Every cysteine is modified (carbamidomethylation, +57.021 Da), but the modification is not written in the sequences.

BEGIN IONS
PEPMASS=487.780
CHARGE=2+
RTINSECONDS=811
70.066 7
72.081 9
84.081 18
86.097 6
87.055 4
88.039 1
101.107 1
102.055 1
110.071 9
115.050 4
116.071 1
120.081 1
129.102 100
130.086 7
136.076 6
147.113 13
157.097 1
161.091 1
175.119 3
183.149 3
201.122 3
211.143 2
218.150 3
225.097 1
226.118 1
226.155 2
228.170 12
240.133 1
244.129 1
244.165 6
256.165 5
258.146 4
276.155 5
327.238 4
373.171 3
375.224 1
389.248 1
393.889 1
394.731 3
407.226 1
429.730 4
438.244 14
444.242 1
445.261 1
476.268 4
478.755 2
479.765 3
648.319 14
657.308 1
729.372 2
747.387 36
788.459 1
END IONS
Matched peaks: 147.113 -> y1 +K, 276.155 -> y2 +E, 375.224 -> y3 +V, 476.268 -> y4 +T, 648.319 -> y6 +GD, 747.387 -> y7 +V, 438.244 -> y8(2+) +K, 228.170 -> b2 +VK, 327.238 -> b3 +V, 129.102 -> y1-H2O, 130.086 -> y1-NH3, 258.146 -> y2-H2O, 729.372 -> y7-H2O, 429.730 -> y8-NH3(2+), 211.143 -> b2-NH3, 373.171 -> internal VGDT, 72.081 -> immonium V, 84.081 -> immonium K-NH3, 88.039 -> immonium D, 101.107 -> immonium K, 102.055 -> immonium E
Peptide: VKVGDTVEK
Match confidence: 99%
Mods: none
Neutral mass: 973.545 Da

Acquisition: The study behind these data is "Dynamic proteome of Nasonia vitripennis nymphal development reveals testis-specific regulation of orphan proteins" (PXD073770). The sample was obtained from Nasonia vitripennis. The digesting enzyme was trypsin. Tandem mass spectra were obtained on Q Exactive HF.